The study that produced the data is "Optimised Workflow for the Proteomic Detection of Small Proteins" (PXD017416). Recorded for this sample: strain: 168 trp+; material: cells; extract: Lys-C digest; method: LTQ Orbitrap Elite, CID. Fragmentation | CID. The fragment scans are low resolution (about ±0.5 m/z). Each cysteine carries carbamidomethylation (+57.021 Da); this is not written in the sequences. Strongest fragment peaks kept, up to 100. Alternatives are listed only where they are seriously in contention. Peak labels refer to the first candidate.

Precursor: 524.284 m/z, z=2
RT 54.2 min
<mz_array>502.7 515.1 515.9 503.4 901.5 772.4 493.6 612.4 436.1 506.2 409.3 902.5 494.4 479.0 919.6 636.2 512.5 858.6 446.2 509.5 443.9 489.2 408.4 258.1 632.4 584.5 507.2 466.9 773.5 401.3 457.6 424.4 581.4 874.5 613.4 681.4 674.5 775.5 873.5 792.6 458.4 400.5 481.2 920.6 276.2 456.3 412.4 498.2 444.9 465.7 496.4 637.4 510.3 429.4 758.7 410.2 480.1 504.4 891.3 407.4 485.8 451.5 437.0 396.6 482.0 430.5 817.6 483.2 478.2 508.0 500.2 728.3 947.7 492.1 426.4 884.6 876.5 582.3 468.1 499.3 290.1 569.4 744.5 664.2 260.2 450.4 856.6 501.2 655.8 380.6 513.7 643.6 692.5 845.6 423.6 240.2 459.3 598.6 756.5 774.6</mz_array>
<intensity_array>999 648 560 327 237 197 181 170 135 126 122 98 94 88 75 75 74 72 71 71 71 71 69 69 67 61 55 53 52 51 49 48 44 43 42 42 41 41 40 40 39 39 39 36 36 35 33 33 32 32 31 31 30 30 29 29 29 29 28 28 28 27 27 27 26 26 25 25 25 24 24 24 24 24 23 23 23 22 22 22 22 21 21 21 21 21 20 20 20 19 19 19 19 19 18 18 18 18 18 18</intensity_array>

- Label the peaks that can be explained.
  y2 +EK = 276.2; y3 +C = 436.1; y5 +SI = 636.2; b3 +[Carbamyl]-IVR = 412.4; b5 +SI = 612.4; b6 +C = 772.4; b7 +E = 901.5; p-H2O++ = 515.1; y3 M+1 = 437.0; b5 M+1 = 613.4; y5 M+1 = 637.4; b6 M+1 = 773.5; b7 M+1 = 902.5

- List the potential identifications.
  {"[Carbamyl]-IVRSICEK": 0.85}

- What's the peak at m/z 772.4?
  It is b6 at m/z 772.4: the first 6 residues (IVRSIC), charge 1+.

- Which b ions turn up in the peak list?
  b3, b5, b6 and b7.

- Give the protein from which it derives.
  Threonine synthase (thrC, P04990), residues 138 to 145.